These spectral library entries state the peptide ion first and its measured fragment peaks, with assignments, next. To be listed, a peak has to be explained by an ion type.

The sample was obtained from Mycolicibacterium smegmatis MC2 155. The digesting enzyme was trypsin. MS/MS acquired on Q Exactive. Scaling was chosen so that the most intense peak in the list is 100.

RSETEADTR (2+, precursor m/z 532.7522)
* 74.061 -> 6 <imm(T)>;
* 84.045 -> 2 <imm(E-H2O)>;
* 112.087 -> 7 <imm(R-NH3)>;
* 157.108 -> 3 <y1-H2O>;
* 158.093 -> 7 <y1-NH3>;
* 175.119 -> 17 <y1>;
* 227.114 -> 3 <b2-NH3>;
* 244.142 -> 1 <b2>;
* 258.157 -> 2 <y2-H2O>;
* 259.140 -> 5 <y2-NH3>;
* 276.167 -> 100 <y2>;
* 356.156 -> 2 <b3-NH3>;
* 373.185 -> 2 <b3>;
* 462.232 -> 2 <y4>;
* 523.752 -> 2 <p-H2O^2>;
* 524.242 -> 5 <p-NH3^2>;
* 575.281 -> 1 <a5>;
* 586.245 -> 2 <b5-NH3>;
* 603.276 -> 5 <b5>;
* 646.318 -> 1 <a6>;
* 657.292 -> 1 <b6-NH3>;
* 674.312 -> 3 <b6>;
* 692.319 -> 2 <y6>;
* 771.320 -> 1 <b7-H2O>;
* 772.313 -> 7 <b7-NH3>;
* 789.339 -> 45 <b7>;
* 890.384 -> 1 <b8>;
* 908.393 -> 3 <y8>
Confidence: confident, 99%

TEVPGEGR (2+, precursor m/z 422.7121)
* 70.066 -> 42 <imm(P)>;
* 72.082 -> 41 <imm(V)>;
* 74.061 -> 100 <a1>;
* 84.045 -> 23 <imm(E-H2O)>;
* 102.056 -> 11 <imm(E)>;
* 112.087 -> 4 <imm(R-NH3)>;
* 158.093 -> 5 <y1-NH3>;
* 175.119 -> 19 <y1>;
* 203.103 -> 28 <a2>;
* 231.098 -> 34 <b2>;
* 232.141 -> 6 <y2>;
* 258.132 -> 9 <y5^2>;
* 312.155 -> 6 <b3-H2O>;
* 418.202 -> 6 <y4>;
* 515.258 -> 28 <y5>;
* 614.322 -> 3 <y6>
Confidence: confident, 98%

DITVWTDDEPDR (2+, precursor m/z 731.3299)
* 102.056 -> 13 <imm(E)>;
* 112.087 -> 4 <imm(R-NH3)>;
* 158.092 -> 6 <y1-NH3>;
* 159.092 -> 20 <imm(W)>;
* 175.119 -> 49 <y1>;
* 197.129 -> 6 <internal-IT-H2O>;
* 201.124 -> 100 <a2>;
* 213.087 -> 9 <internal-PD>;
* 215.139 -> 8 <internal-IT>;
* 229.118 -> 39 <b2>;
* 312.156 -> 74 <b3-H2O>;
* 330.167 -> 25 <b3>;
* 370.171 -> 15 <y3-NH3>;
* 387.199 -> 35 <y3>;
* 411.224 -> 16 <b4-H2O>;
* 498.231 -> 8 <y4-H2O>;
* 516.243 -> 32 <y4>;
* 631.269 -> 21 <y5>;
* 746.293 -> 12 <y6>;
* 847.345 -> 33 <y7>;
* 1016.402 -> 5 <y8-NH3>;
* 1033.423 -> 62 <y8>;
* 1132.491 -> 10 <y9>;
* 1233.543 -> 10 <y10>
Confidence: confident, 99%